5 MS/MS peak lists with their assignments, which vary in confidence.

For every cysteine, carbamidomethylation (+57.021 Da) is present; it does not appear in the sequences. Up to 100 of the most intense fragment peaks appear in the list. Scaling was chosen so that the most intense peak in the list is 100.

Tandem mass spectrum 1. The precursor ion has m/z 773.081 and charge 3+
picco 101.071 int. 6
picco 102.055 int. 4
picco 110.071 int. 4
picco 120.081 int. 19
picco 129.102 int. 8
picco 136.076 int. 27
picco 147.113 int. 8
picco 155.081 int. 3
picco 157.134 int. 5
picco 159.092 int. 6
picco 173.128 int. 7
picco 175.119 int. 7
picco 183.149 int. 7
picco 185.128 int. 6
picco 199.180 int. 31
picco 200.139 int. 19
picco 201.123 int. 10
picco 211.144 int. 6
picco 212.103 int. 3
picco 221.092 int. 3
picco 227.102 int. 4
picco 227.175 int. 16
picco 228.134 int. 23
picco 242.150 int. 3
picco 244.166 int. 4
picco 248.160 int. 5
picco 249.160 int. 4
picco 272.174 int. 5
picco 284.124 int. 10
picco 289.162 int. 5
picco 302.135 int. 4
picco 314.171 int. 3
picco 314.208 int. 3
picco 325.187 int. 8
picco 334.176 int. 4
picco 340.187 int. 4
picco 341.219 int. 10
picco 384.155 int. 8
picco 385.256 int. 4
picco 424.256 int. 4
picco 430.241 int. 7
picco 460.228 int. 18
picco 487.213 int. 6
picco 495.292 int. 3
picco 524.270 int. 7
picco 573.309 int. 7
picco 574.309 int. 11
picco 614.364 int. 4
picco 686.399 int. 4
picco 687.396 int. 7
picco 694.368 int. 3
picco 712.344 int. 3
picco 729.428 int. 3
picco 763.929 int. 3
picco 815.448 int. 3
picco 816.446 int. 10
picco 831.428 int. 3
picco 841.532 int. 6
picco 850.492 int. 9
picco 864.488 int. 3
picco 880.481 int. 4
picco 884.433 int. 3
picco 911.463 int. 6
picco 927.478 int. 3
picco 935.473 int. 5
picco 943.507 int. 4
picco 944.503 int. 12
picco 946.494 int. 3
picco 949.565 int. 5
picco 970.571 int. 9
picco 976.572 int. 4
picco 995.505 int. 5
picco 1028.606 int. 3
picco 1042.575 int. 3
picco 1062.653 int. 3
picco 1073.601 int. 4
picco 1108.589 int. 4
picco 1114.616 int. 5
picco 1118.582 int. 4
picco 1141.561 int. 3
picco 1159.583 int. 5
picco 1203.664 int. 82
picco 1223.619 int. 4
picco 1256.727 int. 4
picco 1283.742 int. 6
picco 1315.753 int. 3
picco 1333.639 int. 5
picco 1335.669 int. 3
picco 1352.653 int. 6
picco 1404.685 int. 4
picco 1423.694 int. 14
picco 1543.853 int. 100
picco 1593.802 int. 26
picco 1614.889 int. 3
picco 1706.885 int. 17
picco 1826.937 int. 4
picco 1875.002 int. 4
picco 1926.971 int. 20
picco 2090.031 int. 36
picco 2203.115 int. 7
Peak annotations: 147.113 [y(1) +K]; 248.160 [y(2) +T]; 524.270 [y(4) +FE]; 880.481 [y(7) +KLD]; 995.505 [y(8) +D]; 1108.589 [y(9) +L]; 1223.619 [y(10) +D]; 1352.653 [y(11) +E]; 1423.694 [y(12) +A]; 712.344 [y(12)²⁺]; 1593.802 [y(14) +GI]; 1706.885 [y(15) +L]; 935.473 [y(16)²⁺ +Y]; 1926.971 [y(17) +G]; 2090.031 [y(18) +Y]; 2203.115 [y(19) +L]; 227.175 [b(2) +IL]; 129.102 [y(1)-H2O]; 199.180 [a(2)]; 242.150 [int GIA]; 314.171 [int IAE]; 334.176 [int LYG]; 384.155 [int YGY]; 102.055 [imm E]; 120.081 [imm F]; 136.076 [imm Y]
Best candidate: ILYGYLGIAEDLDKLDFETK selected as M+1 - 0.90
Modifications: none
Matched intensity: 33%

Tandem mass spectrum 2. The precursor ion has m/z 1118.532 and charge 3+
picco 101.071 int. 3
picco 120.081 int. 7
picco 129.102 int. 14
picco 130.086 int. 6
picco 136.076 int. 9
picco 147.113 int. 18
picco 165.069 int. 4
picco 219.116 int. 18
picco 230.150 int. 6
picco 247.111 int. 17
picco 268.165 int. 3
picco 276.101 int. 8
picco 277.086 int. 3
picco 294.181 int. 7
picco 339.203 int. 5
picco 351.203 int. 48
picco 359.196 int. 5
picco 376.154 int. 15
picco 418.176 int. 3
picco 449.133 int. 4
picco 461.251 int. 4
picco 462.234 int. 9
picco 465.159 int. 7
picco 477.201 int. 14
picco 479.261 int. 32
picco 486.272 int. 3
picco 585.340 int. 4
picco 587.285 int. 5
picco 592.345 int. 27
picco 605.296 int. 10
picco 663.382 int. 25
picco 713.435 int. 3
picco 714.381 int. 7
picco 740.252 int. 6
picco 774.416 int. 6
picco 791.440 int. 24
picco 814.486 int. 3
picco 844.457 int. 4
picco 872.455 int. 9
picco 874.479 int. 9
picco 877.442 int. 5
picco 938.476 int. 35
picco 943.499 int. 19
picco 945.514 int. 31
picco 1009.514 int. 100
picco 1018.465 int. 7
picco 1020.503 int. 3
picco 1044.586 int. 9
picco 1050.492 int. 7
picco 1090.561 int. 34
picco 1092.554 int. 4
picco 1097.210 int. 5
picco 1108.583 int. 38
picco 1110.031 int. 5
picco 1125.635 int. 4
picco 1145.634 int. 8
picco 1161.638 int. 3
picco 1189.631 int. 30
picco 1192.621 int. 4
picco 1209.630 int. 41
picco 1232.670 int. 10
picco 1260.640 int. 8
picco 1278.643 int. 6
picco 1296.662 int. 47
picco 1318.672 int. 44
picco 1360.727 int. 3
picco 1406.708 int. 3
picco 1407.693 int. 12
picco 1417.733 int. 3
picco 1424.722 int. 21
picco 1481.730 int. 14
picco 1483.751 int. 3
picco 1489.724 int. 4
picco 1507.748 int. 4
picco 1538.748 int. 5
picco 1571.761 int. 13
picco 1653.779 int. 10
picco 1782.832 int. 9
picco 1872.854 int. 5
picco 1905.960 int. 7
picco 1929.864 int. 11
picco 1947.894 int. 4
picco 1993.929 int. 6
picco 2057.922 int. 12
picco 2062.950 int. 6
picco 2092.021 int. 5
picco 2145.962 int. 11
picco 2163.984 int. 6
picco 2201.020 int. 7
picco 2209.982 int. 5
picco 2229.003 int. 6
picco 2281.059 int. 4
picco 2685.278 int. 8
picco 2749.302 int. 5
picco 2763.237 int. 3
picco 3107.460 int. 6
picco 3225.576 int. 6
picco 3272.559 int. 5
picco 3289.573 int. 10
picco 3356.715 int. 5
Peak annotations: 147.113 [y(1) +K]; 294.181 [y(2) +F]; 351.203 [y(3) +G]; 479.261 [y(4) +Q]; 592.345 [y(5) +L]; 663.382 [y(6) +A]; 791.440 [y(7) +Q]; 1571.761 [y(14)]; 1872.854 [y(17) +GDE]; 1018.465 [y(18)²⁺ +Y]; 2749.302 [y(25)]; 1489.724 [y(27)²⁺ +TK]; 3107.460 [y(28) +E]; 247.111 [b(2) +M[Oxidation]V]; 376.154 [b(3) +E]; 477.201 [b(4) +T]; 605.296 [b(5) +K]; 872.455 [b(8) +PGI]; 943.499 [b(9) +A]; 1090.561 [b(10) +F]; 1189.631 [b(11) +V]; 1318.672 [b(12) +E]; 1481.730 [b(13) +Y]; 1538.748 [b(14) +G]; 1653.779 [b(15) +D]; 1782.832 [b(16) +E]; 129.102 [y(1)-H2O]; 130.086 [y(1)-NH3]; 461.251 [y(4)-H2O]; 462.234 [y(4)-NH3]; 774.416 [y(7)-NH3]; 587.285 [b(5)-H2O]; 1125.635 [b(11)-CH4SO]; 1417.733 [b(13)-CH4SO]; 219.116 [a(2)]; 844.457 [a(8)]; 1161.638 [a(11)]; 230.150 [int TK]; 268.165 [int PGI]; 339.203 [int PGIA]; 465.159 [int EYGD]; 486.272 [int PGIAF]; 585.340 [int PGIAFV]; 101.071 [imm Q]; 120.081 [imm F]; 136.076 [imm Y]
Best candidate: M[Oxidation]VETKPGIAFVEYGDEM[Dioxidation]QSTVAMQALQGFK - 0.50; alternatively M[Oxidation]VETKPGIAFVEYGDEMQSTVAM[Dioxidation]QALQGFK - 0.35; alternatively other - 0.15
The fragments leave the site open.

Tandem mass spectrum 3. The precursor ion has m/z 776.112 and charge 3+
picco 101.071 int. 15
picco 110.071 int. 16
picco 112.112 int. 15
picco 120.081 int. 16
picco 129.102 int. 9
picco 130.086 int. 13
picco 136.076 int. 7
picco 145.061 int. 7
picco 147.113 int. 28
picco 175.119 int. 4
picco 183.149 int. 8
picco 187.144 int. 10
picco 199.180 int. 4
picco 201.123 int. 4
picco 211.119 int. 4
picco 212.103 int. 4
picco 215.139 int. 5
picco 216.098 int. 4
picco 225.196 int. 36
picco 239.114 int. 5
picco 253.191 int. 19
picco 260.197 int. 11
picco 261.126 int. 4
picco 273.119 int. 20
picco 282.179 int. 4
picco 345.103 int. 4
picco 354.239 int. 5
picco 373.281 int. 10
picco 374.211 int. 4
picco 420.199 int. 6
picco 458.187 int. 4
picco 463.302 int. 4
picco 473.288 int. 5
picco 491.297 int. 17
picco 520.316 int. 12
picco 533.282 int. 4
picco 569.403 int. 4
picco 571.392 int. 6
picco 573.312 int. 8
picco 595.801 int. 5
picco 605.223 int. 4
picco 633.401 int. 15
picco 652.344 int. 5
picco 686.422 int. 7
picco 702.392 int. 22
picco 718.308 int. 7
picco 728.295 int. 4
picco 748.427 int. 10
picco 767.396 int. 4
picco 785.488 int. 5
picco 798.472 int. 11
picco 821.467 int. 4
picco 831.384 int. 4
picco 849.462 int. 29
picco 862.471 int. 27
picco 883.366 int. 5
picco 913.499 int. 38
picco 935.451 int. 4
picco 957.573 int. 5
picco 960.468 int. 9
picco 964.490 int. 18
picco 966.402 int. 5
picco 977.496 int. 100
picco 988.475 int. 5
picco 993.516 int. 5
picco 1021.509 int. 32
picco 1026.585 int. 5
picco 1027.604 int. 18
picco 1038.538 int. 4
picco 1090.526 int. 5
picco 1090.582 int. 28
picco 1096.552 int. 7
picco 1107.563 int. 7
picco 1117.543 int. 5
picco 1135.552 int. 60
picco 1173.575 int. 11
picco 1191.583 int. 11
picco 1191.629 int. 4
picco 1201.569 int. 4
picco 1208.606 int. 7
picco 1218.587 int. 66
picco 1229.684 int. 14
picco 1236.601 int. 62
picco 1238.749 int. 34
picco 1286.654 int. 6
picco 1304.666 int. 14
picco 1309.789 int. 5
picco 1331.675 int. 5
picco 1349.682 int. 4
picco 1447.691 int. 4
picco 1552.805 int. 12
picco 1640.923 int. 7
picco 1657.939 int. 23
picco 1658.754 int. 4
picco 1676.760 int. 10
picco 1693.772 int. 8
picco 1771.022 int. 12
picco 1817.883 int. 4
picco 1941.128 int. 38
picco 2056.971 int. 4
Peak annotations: 175.119 [y(1) +R]; 571.392 [y(5)]; 686.422 [y(6) +D]; 785.488 [y(7) +V]; 957.573 [y(9) +TA]; 1238.749 [y(12) +PIA]; 1309.789 [y(13) +A]; 1657.939 [y(16) +PNH]; 1771.022 [y(17) +L]; 1941.128 [y(19) +GI]; 1027.604 [y(20)²⁺ +I]; 145.061 [b(2) +SG]; 273.119 [b(3) +Q]; 1640.923 [b(17)]; 862.471 [b(9)-H2O]; 101.071 [imm Q]; 110.071 [imm H]
Best candidate: SGQIGILPNHAPIATAVDIGILR - 0.99
Modifications: none
Matched intensity: 20%

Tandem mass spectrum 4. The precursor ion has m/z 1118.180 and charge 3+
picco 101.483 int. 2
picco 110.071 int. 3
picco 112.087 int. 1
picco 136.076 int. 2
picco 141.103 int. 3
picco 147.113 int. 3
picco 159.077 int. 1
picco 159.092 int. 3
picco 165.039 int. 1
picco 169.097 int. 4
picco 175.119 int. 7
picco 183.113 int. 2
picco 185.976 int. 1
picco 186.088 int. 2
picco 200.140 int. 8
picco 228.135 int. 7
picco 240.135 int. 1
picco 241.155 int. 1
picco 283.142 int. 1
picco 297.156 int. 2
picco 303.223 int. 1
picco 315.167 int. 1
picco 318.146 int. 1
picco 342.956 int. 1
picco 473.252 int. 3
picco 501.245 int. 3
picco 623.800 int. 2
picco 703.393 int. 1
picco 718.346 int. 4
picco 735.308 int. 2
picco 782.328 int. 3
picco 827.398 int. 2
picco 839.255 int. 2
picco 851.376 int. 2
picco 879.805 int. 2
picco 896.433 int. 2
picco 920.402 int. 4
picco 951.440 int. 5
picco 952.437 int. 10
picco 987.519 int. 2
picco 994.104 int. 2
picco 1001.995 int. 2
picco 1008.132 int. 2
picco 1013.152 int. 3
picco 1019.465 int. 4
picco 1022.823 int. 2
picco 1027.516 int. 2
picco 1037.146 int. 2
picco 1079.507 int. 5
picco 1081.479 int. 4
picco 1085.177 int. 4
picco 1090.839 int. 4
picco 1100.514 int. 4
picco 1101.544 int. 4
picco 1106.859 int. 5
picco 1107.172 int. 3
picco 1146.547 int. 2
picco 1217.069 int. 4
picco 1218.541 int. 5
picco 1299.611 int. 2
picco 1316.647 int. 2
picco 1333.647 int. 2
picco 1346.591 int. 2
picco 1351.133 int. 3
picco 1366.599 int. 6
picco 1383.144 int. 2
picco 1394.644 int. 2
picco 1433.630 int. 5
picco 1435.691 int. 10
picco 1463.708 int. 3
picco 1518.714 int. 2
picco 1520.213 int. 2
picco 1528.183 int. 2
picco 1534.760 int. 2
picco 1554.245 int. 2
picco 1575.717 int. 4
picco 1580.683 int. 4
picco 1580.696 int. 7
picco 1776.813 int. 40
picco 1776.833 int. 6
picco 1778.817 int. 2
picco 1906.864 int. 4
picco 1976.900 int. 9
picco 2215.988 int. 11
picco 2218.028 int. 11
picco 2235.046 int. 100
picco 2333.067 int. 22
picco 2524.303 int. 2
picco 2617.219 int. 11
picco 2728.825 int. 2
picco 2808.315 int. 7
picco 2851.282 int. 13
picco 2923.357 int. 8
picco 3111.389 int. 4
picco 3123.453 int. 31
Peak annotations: 175.119 [y(1) +R]; 782.328 [y(6)]; 952.437 [y(8) +GL]; 1081.479 [y(9) +E]; 1218.541 [y(10) +H]; 1346.591 [y(12) +GA]; 1433.630 [y(13) +S]; 1580.696 [y(14) +F]; 1776.813 [y(16) +PV]; 1976.900 [y(18) +AE]; 2333.067 [y(21) +VQE]; 2617.219 [y(24) +GQV]; 2851.282 [y(26) +SM[Oxidation]]; 1528.183 [y(28)²⁺ +GF]; 169.097 [b(2) +AP]; 240.135 [b(3) +A]; 297.156 [b(4) +G]; 501.245 [b(6) +GF]; 735.308 [b(8) +SM[Oxidation]]; 920.402 [b(10) +GQ]; 1019.465 [b(11) +V]; 1575.717 [b(16)]; 2215.988 [y(20)-H2O]; 1100.514 [b(12)-H2O]; 141.103 [a(2)]; 473.252 [a(6)]; 186.088 [int AGG]; 283.142 [int PAGG]; 110.071 [imm H]; 112.087 [imm R-NH3]
Best candidate: APAGGFSM[Oxidation]GQVVQEAEPVFSGAHEGLCLCSSR selected as M+1 - 0.99
Modifications: oxidation on M8
Matched intensity: 37%

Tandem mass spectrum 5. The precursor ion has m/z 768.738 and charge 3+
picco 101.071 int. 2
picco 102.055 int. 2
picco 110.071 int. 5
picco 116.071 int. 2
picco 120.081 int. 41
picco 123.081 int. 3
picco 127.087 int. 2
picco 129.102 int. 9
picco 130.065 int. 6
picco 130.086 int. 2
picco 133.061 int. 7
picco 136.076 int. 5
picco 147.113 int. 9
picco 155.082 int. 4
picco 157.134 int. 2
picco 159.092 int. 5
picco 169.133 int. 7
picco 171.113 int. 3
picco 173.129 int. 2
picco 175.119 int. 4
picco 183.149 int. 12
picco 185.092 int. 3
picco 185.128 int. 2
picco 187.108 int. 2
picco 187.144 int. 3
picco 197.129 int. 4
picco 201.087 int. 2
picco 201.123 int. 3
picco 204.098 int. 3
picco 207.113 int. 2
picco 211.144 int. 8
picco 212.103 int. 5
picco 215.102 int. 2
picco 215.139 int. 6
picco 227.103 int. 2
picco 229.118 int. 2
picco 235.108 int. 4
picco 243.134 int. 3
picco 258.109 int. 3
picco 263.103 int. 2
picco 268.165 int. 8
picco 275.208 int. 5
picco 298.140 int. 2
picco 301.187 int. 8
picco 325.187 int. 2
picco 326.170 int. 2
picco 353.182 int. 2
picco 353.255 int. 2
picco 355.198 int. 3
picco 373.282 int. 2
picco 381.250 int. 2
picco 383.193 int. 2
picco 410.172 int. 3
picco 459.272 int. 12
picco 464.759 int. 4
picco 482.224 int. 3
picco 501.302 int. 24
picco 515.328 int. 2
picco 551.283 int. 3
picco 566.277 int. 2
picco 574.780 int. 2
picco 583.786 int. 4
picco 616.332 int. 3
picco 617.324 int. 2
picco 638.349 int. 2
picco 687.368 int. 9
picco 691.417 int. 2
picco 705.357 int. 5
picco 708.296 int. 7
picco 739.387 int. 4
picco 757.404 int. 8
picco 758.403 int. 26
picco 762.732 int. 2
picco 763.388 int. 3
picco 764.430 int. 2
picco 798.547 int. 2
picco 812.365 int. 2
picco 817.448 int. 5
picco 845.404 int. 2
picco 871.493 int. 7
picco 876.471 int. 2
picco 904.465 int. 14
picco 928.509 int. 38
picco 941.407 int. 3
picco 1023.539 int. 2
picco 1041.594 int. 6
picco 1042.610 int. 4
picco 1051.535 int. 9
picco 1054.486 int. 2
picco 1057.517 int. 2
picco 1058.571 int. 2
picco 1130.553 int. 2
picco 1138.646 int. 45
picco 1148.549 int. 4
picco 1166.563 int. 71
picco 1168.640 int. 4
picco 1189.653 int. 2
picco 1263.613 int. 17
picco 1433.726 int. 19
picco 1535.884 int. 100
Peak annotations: 147.113 [y(1) +K]; 275.208 [y(2) +K]; 501.302 [y(4) +PE]; 616.332 [y(5) +D]; 687.368 [y(6) +A]; 758.403 [y(7) +A]; 871.493 [y(8) +L]; 928.509 [y(9) +G]; 464.759 [y(9)²⁺]; 1041.594 [y(10) +L]; 1138.646 [y(11) +P]; 459.272 [b(3) +[Delta:H(2)C(2)]-RLY]; 757.404 [b(7)]; 904.465 [b(8) +F]; 1051.535 [b(9) +F]; 1166.563 [b(10) +D]; 583.786 [b(10)²⁺]; 1263.613 [b(11) +P]; 1433.726 [b(13) +LG]; 129.102 [y(1)-H2O]; 130.086 [y(1)-NH3]; 739.387 [b(7)-H2O]; 1148.549 [b(10)-H2O]; 574.780 [b(10)-H2O²⁺]; 876.471 [a(8)]; 1023.539 [a(9)]; 762.732 [precursor-H2O³⁺]; 127.087 [int PG-CO]; 155.082 [int PG]; 157.134 [int LA-CO]; 171.113 [int LG]; 183.149 [int PL-CO]; 185.128 [int LA]; 207.113 [int SF-CO]; 211.144 [int PL]; 212.103 [int PGG]; 227.103 [int PE]; 235.108 [int SF]; 258.109 [int AAD]; 263.103 [int FD]; 268.165 [int PLG]; 326.170 [int DPL]; 355.198 [int PEK]; 381.250 [int PLGL]; 383.193 [int DPLG]; 410.172 [int FFD]; 102.055 [imm E]; 120.081 [imm F]; 136.076 [imm Y]
Best candidate: [Delta:H(2)C(2)]-RLYPGGSFFDPLGLAADPEKK - 0.70; alternatively other - 0.30

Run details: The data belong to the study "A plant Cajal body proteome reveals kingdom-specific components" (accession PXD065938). The sample analysed here came from Nicotiana benthamiana. Proteolysis was carried out with trypsin. Fragment m/z values are singly charged equivalents where a charge could be assigned, and as recorded otherwise.